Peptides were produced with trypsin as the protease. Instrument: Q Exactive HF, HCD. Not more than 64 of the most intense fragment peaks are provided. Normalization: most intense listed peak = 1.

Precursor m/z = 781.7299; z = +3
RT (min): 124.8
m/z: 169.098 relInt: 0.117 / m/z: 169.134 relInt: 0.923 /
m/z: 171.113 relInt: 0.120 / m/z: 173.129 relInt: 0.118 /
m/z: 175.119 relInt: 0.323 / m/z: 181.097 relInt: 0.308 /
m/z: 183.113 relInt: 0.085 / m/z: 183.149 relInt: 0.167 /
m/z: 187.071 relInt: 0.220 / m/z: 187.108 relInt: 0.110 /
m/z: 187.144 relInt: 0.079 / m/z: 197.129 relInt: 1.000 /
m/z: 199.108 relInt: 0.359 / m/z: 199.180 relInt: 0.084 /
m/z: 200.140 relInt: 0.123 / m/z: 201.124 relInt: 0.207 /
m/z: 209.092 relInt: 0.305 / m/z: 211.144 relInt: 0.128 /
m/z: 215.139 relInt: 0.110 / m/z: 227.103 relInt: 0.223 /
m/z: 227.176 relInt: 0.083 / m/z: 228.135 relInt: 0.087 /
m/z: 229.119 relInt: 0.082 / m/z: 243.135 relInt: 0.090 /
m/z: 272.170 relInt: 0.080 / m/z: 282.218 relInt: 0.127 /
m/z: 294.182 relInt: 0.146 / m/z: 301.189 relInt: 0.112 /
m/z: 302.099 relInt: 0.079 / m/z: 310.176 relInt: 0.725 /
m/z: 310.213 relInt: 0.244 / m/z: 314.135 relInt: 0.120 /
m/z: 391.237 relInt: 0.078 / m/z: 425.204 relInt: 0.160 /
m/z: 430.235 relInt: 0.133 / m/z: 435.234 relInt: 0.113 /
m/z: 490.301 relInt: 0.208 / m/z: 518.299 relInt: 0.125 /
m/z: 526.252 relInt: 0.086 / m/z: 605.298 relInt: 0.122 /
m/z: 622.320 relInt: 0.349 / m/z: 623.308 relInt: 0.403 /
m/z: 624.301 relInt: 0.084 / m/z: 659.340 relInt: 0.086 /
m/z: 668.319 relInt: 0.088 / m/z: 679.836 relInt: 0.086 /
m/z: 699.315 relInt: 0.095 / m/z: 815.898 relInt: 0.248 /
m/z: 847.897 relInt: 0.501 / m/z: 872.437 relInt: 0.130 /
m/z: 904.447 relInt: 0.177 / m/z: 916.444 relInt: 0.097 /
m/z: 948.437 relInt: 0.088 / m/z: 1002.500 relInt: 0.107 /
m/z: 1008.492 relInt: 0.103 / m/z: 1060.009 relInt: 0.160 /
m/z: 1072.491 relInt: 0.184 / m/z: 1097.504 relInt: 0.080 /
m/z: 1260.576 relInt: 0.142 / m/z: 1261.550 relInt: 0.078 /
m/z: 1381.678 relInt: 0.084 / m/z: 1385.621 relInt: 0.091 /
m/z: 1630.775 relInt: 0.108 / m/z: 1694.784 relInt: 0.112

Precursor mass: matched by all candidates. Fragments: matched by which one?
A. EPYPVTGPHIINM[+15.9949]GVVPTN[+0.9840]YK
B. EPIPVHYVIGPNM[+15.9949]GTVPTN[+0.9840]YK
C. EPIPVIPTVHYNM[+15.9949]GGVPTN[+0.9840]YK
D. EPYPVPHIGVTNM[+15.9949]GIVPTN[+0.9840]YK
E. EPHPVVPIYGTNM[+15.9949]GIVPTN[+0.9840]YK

C - EPIPVIPTVHYNM[+15.9949]GGVPTN[+0.9840]YK.

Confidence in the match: 0.99
Ions assigned: a2 199.108; b2-H2O 209.092; b2 227.103; y2 310.176; internal IPV 310.213; internal PTN[+0.9840] 314.135; y3 425.204; internal PTVH 435.234; b5-H2O 518.299; y4 526.252; y5-H2O 605.298; y5 623.308; y12++ 699.315; y15-CH4SO++ 815.898; y15++ 847.897; y16-CH4SO++ 872.437; y16++ 904.447; y18++ 1002.500; b19-H2O++ 1008.492; y10 1097.504; y11 1260.576; y15 1694.784